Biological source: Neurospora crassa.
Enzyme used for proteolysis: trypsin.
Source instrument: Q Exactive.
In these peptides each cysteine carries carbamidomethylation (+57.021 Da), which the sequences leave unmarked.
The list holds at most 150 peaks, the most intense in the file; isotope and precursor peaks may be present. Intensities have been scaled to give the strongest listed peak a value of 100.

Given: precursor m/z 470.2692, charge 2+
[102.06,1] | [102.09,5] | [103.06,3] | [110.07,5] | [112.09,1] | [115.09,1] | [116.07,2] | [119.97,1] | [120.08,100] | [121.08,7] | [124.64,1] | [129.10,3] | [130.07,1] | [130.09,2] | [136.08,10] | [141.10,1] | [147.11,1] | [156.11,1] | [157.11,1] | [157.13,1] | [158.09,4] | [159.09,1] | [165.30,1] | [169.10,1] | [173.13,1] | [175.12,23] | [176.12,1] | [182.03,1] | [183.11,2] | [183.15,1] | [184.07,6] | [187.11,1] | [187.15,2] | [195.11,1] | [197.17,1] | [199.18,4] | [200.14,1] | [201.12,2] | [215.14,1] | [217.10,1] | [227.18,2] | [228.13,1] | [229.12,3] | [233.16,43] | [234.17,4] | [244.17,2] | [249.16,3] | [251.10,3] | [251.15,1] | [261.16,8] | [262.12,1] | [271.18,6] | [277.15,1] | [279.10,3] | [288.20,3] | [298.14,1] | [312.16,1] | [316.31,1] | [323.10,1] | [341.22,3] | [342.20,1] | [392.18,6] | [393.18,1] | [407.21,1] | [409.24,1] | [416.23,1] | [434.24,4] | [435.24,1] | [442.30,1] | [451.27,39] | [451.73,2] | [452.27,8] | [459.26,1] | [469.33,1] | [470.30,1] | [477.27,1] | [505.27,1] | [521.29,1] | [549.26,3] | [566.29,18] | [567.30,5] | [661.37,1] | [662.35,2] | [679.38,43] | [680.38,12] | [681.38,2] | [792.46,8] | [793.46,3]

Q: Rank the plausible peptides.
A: FLLDYLR [99%]

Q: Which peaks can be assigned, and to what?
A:
- y_1, 175.12
- y_2, 288.20
- y_3, 451.27
- y_4, 566.29
- y_5, 679.38
- y_6, 792.46
- b_2, 261.16
- y_1-H2O, 157.11
- y_1-NH3, 158.09
- y_2-NH3, 271.18
- y_3-NH3, 434.24
- y_4-NH3, 549.26
- y_5-H2O, 661.37
- y_5-NH3, 662.35
- a_2, 233.16
- internal-LL-CO, 199.18
- internal-LD-CO, 201.12
- internal-LL, 227.18
- internal-LD, 229.12
- internal-YL-CO, 249.16
- internal-DY-CO, 251.10
- internal-YL, 277.15
- internal-DY, 279.10
- internal-LLD, 342.20
- internal-LDY, 392.18
- imm. R-NH3, 112.09
- imm. F, 120.08
- imm. Y, 136.08
- imm. F M+1, 121.08
- y_1 M+1, 176.12
- a_2 M+1, 234.17
- internal-LDY M+1, 393.18
- y_3 M+1, 452.27
- y_4 M+1, 567.30
- y_5 M+1, 680.38
- y_5 M+2, 681.38
- y_6 M+1, 793.46

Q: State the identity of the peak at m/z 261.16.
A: m/z 261.16 is due to b_2, that is, the first 2 residues (FL), charge 1+.